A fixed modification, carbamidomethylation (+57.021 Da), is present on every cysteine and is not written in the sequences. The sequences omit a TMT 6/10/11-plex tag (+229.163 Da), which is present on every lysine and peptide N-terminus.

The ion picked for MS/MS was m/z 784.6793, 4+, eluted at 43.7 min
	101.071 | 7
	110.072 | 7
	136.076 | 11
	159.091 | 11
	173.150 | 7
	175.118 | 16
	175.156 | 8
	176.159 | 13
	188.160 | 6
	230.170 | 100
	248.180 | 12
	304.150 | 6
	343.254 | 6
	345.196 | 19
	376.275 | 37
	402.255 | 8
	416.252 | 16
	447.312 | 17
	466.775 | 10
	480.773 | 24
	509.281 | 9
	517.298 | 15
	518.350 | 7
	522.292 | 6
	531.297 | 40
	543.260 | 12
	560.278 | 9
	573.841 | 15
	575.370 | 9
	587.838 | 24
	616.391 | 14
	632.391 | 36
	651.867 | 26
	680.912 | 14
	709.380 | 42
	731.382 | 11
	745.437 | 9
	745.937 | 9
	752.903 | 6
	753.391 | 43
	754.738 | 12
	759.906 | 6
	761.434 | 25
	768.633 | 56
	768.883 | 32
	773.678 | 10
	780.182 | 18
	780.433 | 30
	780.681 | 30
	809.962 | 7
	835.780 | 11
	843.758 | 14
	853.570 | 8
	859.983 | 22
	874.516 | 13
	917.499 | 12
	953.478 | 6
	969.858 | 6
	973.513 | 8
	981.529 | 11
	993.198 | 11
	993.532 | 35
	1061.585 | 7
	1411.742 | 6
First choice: DKEETIQDTQEEKLEGGAAK
Conf.: high
Modified residues: only the fixed ones | Backbone bonds with an ion: 18 of 19 | From protein: Band 4.1-like protein 2 (Epb41l2, O70318) | Order not fixed by the main ion series: K2-E3
Peak labels: 376.28 [y(1) +K], 447.31 [y(2) +A], 518.35 [y(3) +A], 575.37 [y(4) +G], 632.39 [y(5) +G], 761.43 [y(6) +E], 874.52 [y(7) +L], 616.39 [y(8)²⁺ +K], 680.91 [y(9)²⁺ +E], 745.44 [y(10)²⁺ +E], 859.98 [y(12)²⁺ +TQ], 917.50 [y(13)²⁺ +D], 981.53 [y(14)²⁺ +Q], 345.20 [b(1) +D], 416.25 [b(3)²⁺ +KE], 480.77 [b(4)²⁺ +E], 1061.59 [b(5) +T], 531.30 [b(5)²⁺], 587.84 [b(6)²⁺ +I], 651.87 [b(7)²⁺ +Q], 709.38 [b(8)²⁺ +D], 759.91 [b(9)²⁺ +T], 754.74 [b(13)³⁺], 522.29 [b(5)-H2O²⁺], 780.18 [p-H2O⁴⁺], 780.43 [p-NH3⁴⁺], 101.07 [imm(Q)], 230.17 [cleaved tag], 745.94 [y(10)²⁺+i], 780.68 [p-NH3⁴⁺+i]

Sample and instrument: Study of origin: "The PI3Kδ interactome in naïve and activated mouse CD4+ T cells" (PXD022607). Taxon: Mus musculus. Experimental condition: material: CD4+ T cell blasts; extract: streptavidin affinity purification; mixed: p110δ-AviTag vs control pull-down, unstimulated vs TCR-stimulated. The peptides result from digestion with trypsin. Recorded with HCD fragmentation (instrument: Q Exactive Plus).